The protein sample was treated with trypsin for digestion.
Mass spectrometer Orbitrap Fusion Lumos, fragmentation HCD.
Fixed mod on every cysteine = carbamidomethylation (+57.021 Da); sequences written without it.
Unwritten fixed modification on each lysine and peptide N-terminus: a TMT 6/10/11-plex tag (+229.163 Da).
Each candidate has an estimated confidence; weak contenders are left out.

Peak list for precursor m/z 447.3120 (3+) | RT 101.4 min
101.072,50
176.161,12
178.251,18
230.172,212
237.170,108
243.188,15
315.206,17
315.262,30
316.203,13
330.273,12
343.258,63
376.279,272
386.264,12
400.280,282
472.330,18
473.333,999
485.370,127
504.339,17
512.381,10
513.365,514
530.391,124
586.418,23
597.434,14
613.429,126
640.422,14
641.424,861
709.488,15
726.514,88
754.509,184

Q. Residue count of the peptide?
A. The peptide is 8 residues long.

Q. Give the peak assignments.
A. y1 +K (376.279); y2 +P (473.333); y2^2 (237.170); y3 +I (586.418); b1 +L (343.258); b2 +G (400.280); b3 +I (513.365); b4 +Q (641.424); b5 +I (754.509); a1 (315.262); a3 (485.370); a4 (613.429); a5 (726.514); imm. Q (101.072); cleaved tag (230.172)

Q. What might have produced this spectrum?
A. LGIQIIPK
Probability correct: 0.99
Alternatives: none found

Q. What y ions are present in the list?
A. y1, y2 and y3.

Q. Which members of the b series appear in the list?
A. b1, b2, b3, b4 and b5.

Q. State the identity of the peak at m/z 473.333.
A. m/z 473.333 is labelled y2, which refers to the last 2 residues (PK), charge 1+.